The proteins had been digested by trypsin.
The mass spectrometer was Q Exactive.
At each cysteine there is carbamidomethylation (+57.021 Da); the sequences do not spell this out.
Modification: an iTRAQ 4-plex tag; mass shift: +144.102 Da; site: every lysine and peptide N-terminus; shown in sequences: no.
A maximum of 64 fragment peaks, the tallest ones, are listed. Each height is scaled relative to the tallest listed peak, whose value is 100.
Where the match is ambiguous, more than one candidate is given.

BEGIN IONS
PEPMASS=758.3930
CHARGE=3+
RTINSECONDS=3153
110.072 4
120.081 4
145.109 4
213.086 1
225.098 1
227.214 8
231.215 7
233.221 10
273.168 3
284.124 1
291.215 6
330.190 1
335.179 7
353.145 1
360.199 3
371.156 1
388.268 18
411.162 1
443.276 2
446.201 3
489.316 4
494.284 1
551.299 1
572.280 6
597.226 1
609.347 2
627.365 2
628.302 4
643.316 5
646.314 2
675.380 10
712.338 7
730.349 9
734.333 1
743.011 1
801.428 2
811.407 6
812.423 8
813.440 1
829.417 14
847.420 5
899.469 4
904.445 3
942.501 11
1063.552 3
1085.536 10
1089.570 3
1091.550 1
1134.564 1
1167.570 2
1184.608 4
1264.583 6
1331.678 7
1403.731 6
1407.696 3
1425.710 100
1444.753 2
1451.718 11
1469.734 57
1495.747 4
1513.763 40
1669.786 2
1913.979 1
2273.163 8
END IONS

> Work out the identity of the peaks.
y1: 291.215
y2: 388.268
y3: 489.316
y5: 675.380
y7: 899.469
y9: 1085.536
y10: 1184.608
y11: 1331.678
y12: 1444.753
y17: 1913.979
b1: 273.168
b2: 360.199
b4: 572.280
b5: 643.316
b6: 730.349
b7: 829.417
b8: 942.501
b9: 1089.570
y10-NH3: 1167.570
b6-H2O: 712.338
b7-H2O: 811.407
a7: 801.428
p: 2273.163
int(PDA): 284.124
int(SPDA): 371.156
int(GESH): 411.162
Imm-H: 110.072
Imm-F: 120.081
cleaved tag: 145.109

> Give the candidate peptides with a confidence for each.
QSPDASVIFVGESHGETPK
Confidence in the match: 99%